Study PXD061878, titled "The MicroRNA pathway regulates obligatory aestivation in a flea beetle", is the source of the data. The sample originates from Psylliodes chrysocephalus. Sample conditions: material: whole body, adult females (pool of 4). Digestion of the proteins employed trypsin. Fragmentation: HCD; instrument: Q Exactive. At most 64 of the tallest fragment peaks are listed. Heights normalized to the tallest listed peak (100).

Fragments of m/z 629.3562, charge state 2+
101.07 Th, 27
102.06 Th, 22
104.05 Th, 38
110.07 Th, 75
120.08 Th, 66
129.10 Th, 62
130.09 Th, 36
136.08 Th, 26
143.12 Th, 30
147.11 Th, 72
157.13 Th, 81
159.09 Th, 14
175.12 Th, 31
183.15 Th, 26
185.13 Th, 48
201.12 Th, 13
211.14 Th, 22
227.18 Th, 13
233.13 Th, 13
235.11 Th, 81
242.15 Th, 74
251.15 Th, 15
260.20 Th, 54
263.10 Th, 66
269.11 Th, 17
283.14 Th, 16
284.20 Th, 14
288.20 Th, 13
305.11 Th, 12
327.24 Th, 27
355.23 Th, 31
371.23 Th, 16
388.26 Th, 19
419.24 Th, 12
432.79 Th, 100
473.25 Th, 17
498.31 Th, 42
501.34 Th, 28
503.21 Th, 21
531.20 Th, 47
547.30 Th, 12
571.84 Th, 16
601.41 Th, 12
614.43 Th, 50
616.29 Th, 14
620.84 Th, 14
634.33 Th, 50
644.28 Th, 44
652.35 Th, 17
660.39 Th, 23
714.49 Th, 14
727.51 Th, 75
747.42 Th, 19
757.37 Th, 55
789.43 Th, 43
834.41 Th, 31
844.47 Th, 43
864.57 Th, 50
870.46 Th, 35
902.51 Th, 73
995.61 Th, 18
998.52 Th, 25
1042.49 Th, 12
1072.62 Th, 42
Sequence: DFMHLLLQLK
Estimated probability: 60%
Runners-up: DFMHLLIQLK, probability 30%; DFMHLLIQIK, probability 10%
The I/L forms fit the peaks equally well.
Measured neutral mass: 1256.698 Da
Explained peaks for the leading candidate: 101.07: Q immonium, 104.05: M immonium, 110.07: H immonium, 120.08: F immonium, 129.10: y1-H2O, 130.09: y1-NH3, 147.11: y1, 227.18: int. LL, 235.11: a2, 242.15: int. LQ, 251.15: int. HL, 260.20: y2, 263.10: b2, 269.11: int. MH, 355.23: int. LLQ, 371.23: y3-NH3, 388.26: y3, 432.79: y7^2, 498.31: y8^2, 501.34: y4, 503.21: a4, 531.20: b4, 571.84: y9^2, 614.43: y5, 616.29: a5, 620.84: parent-NH3^2, 644.28: b5, 727.51: y6, 757.37: b6, 864.57: y7, 870.46: b7, 995.61: y8, 998.52: b8